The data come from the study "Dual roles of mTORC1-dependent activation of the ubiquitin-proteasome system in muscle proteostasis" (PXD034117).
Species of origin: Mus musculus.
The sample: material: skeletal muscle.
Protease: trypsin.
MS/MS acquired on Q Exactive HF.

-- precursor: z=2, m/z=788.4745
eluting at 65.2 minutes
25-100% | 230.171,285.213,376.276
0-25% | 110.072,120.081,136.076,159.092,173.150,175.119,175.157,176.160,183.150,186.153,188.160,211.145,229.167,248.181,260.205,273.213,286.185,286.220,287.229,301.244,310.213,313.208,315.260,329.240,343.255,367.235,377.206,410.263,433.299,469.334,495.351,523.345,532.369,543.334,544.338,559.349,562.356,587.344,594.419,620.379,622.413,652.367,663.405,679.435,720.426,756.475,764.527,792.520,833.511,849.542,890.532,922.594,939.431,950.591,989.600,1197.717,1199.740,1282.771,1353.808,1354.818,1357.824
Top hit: [+229.1629]-M[+15.9949]PLVGLGTWK[+229.1629] (possible, 50%); or [+229.1629]-M[+15.9949]PIVGLGTWK[+229.1629] (possible, 50%)
Precursor neutral mass: 1574.934 Da
Ions assigned (best match): 376.276 y_1; 562.356 y_2; 663.405 y_3; 720.426 y_4; 833.511 y_5; 890.532 y_6; 989.600 y_7; 1199.740 y_9; 377.206 b_1; 587.344 b_3; 543.334 y_8-NH3(2+); 410.263 b_2-CH4SO; 523.345 b_3-CH4SO; 622.413 b_4-CH4SO; 679.435 b_5-CH4SO; 792.520 b_6-CH4SO; 849.542 b_7-CH4SO; 950.591 b_8-CH4SO; 559.349 a_3; 756.475 precursor-CH4SO(2+); 310.213 int. PLV; 367.235 int. PLVG; 159.092 immonium W; 230.171 whole tag